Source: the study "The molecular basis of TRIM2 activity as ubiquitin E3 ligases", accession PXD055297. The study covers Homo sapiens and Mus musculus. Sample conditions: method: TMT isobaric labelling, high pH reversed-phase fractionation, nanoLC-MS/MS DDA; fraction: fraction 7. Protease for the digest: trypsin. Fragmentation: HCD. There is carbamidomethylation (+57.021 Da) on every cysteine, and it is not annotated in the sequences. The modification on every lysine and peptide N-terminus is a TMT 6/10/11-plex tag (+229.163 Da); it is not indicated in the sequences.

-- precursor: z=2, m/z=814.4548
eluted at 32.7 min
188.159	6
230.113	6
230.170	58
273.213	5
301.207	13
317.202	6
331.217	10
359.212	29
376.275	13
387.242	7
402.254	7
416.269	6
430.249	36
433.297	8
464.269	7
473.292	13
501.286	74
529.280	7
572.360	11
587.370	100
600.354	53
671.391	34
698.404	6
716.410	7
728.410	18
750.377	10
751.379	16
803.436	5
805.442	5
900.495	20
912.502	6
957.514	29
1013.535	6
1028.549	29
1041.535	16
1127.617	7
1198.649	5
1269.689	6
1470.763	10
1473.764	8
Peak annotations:
* 376.275 = y_1 +K
* 433.297 = y_2 +G
* 587.370 = y_4 +PG
* 716.410 = y_5 +E
* 803.436 = y_6 +S
* 900.495 = y_7 +P
* 957.514 = y_8 +G
* 1028.549 = y_9 +A
* 1127.617 = y_10 +V
* 1198.649 = y_11 +A
* 1269.689 = y_12 +A
* 359.212 = b_1 +E
* 430.249 = b_2 +A
* 501.286 = b_3 +A
* 600.354 = b_4 +V
* 671.391 = b_5 +A
* 728.410 = b_6 +G
* 912.502 = b_8 +PS
* 1041.535 = b_9 +E
* 416.269 = y_2-NH3
* 698.404 = y_5-H2O
* 331.217 = a_1
* 402.254 = a_2
* 473.292 = a_3
* 572.360 = a_4
* 1013.535 = a_9
* 805.442 = parent-H2O²⁺
* 230.170 = intact tag
Candidates: {"EAAVAGPSEPGGK": 0.99}
PTMs: only the fixed ones
Mass error: -2.0 ppm
Intensity explained: 86%
Protein: G patch domain-containing protein 8 (Gpatch8, A2A6A1)
Precursor neutral mass: 1626.895 Da